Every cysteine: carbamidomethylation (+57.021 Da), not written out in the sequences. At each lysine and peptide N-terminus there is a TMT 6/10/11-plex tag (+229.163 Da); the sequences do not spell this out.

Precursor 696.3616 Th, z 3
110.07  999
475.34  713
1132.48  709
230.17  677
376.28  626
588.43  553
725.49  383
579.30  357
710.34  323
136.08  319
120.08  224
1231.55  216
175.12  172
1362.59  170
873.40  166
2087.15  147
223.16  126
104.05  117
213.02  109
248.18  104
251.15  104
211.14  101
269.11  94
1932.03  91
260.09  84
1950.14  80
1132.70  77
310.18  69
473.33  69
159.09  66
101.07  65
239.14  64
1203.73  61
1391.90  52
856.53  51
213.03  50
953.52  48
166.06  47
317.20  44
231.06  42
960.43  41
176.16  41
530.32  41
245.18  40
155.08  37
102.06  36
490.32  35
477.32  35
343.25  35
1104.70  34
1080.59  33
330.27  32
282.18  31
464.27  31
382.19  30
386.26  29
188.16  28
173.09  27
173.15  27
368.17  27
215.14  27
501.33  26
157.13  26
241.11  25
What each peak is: 376.28 -> y(1) | 475.34 -> y(2) | 588.43 -> y(3) | 725.49 -> y(4) | 856.53 -> y(5) | 710.34 -> b(4) | 873.40 -> b(5) | 960.43 -> b(6) | 1132.48 -> b(8) | 1231.55 -> b(9) | 1362.59 -> b(10) | 223.16 -> internal HL-CO | 241.11 -> internal MH-CO | 251.15 -> internal HL | 260.09 -> internal SGD | 269.11 -> internal MH | 368.17 -> internal VMH | 382.19 -> internal MHL | 104.05 -> immonium M | 110.07 -> immonium H | 120.08 -> immonium F | 136.08 -> immonium Y | 230.17 -> cleaved tag
Proposed peptide: AFDM[Oxidation]YSGDVMHLVK
Reliability: 0.99
Mods: oxidation on M4
Elemental formula: C88[13C]8H149N19[15N]2O26S2
Calculated mass: 2086.0633 Da
Precursor error: -0.2 ppm
Bond coverage: 9 of 13
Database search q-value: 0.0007
Protein: Protein FAM3D (FAM3D, Q96BQ1)
Species: Homo sapiens
Measured neutral mass: 2086.063 Da

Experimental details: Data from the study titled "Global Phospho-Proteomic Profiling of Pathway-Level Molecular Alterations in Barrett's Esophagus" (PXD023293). Organism(s): Homo sapiens. The sample: material: esophageal biopsy; multiplexed: Barrett's esophagus, paired adjacent normal and non-Barrett's control biopsies. The peptides come from proteins digested with trypsin. The data come from Q Exactive HF-X. The software merged each recognised isotope cluster into one peak at charge 1.